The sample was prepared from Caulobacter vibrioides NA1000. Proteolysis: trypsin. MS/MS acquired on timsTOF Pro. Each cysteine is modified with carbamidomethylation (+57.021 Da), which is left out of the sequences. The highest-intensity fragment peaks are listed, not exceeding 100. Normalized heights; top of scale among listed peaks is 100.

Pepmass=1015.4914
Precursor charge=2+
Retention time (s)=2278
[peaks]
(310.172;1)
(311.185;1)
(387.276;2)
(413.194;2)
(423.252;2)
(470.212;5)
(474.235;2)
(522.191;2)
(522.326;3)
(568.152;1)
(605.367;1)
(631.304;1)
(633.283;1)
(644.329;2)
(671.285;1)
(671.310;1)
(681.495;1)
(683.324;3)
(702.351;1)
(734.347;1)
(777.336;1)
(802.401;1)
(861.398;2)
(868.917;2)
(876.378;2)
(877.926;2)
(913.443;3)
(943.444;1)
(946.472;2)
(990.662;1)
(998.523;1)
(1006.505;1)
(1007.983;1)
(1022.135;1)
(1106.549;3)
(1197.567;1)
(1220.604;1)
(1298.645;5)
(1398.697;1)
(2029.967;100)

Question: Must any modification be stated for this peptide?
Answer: The answer is no.

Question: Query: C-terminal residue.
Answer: Lysine [K].

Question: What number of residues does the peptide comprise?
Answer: A total of 18 residues.

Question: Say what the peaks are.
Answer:
mz,ion
310.172,y2 +YK
423.252,y3 +L
522.326,y4 +V
1197.567,y10
1298.645,y11 +T
877.926,y15^2
913.443,y16^2 +A
413.194,b4
470.212,b5 +G
633.283,b6 +Y
946.472,b9 +VTL
868.917,y15-18^2
2029.967,precursor

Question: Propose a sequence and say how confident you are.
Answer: GFAHGYVTLSDACEVLYK 0.99

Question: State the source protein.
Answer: dTDP-4-dehydrorhamnose 3,5-epimerase (CCNA_03748, A0A0H3CD10), residues 116 to 133.

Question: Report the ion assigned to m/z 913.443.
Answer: m/z 913.443, ion y16^2, the last 16 residues (AHGYVTLSDACEVLYK), charge 2+.

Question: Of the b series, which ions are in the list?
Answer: b4, b5, b6 and b9.

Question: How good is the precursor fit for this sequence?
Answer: The theoretical m/z is 1015.4880, which gives an error of +3.3 ppm.